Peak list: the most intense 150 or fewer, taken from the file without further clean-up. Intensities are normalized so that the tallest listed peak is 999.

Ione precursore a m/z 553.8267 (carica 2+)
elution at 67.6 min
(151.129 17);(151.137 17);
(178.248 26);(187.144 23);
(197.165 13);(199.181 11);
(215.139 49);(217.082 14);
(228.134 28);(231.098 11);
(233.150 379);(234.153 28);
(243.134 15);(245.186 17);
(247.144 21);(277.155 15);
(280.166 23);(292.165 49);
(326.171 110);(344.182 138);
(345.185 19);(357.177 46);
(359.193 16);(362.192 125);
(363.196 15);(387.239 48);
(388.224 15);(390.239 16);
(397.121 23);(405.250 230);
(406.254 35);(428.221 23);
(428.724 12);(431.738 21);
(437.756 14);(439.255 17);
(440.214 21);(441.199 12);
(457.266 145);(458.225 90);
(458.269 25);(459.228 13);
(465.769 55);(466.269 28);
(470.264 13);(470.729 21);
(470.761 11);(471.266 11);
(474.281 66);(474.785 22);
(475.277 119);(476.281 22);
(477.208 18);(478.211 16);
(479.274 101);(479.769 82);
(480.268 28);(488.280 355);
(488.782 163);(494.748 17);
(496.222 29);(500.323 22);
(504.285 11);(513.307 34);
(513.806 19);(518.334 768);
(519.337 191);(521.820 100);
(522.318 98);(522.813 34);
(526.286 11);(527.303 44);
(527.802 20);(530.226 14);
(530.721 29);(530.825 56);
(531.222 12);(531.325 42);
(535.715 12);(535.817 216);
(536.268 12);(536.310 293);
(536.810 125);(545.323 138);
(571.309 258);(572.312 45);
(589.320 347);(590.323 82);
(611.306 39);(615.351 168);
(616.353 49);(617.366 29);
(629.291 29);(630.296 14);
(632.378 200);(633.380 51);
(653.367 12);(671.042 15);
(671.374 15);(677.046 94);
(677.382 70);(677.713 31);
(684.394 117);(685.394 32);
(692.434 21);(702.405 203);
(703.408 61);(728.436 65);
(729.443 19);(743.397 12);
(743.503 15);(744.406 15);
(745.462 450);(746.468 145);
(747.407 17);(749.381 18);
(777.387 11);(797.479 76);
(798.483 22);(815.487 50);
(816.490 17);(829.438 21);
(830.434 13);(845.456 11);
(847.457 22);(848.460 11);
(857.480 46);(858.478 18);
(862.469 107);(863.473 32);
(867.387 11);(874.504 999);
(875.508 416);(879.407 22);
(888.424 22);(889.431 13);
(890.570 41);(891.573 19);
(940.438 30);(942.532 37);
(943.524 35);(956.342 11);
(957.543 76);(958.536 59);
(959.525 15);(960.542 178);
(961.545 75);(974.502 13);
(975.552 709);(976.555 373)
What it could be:
  KYLINLETL, almost certain, 99%
Mods: none
Formula: C52H87N11O15
Calculated mass: 1105.6383 Da
Intensity explained: 74%
Cleavages seen: 7 of 8
Protein match: Tyrosine-protein kinase JAK2 (JAK2, O60674)
Residues: 253-261
Protein's organism: Homo sapiens
Order not shown by the fragments: K1-Y2
What each peak is: {"233.150": "y(2)", "362.192": "y(3)", "475.277": "y(4)", "589.320": "y(5)", "702.405": "y(6)", "815.487": "y(7)", "292.165": "b(2)", "405.250": "b(3)", "518.334": "b(4)", "632.378": "b(5)", "745.462": "b(6)", "874.504": "b(7)", "437.756": "b(7)++", "975.552": "b(8)", "488.280": "b(8)++", "215.139": "y(2)-H2O", "344.182": "y(3)-H2O", "457.266": "y(4)-H2O", "571.309": "y(5)-H2O", "684.394": "y(6)-H2O", "797.479": "y(7)-H2O", "960.542": "y(8)-H2O", "387.239": "b(3)-H2O", "388.224": "b(3)-NH3", "500.323": "b(4)-H2O", "615.351": "b(5)-NH3", "728.436": "b(6)-NH3", "857.480": "b(7)-NH3", "957.543": "b(8)-H2O", "479.274": "b(8)-H2O++", "479.769": "b(8)-NH3++", "228.134": "int(IN)", "231.098": "int(ET)", "243.134": "int(LE)", "277.155": "int(YL)", "357.177": "int(NLE)", "390.239": "int(YLI)", "458.225": "int(NLET)", "470.264": "int(INLE)", "504.285": "int(YLIN)", "234.153": "y(2) isotope", "345.185": "y(3)-H2O isotope", "363.196": "y(3) isotope", "406.254": "b(3) isotope", "458.269": "y(4)-H2O isotope", "459.228": "int(NLET) isotope", "476.281": "y(4) isotope", "480.268": "b(8)-NH3++ isotope", "488.782": "b(8)++ isotope", "519.337": "b(4) isotope", "572.312": "y(5)-H2O isotope", "590.323": "y(5) isotope", "616.353": "b(5)-NH3 isotope", "633.380": "b(5) isotope", "685.394": "y(6)-H2O isotope", "703.408": "y(6) isotope", "729.443": "b(6)-NH3 isotope", "746.468": "b(6) isotope", "798.483": "y(7)-H2O isotope", "816.490": "y(7) isotope", "858.478": "b(7)-NH3 isotope", "875.508": "b(7) isotope", "961.545": "y(8)-H2O isotope", "976.555": "b(8) isotope"}

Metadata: The sample originates from Homo sapiens. These peptides were analyzed without prior protease digestion. Fragmentation: CID.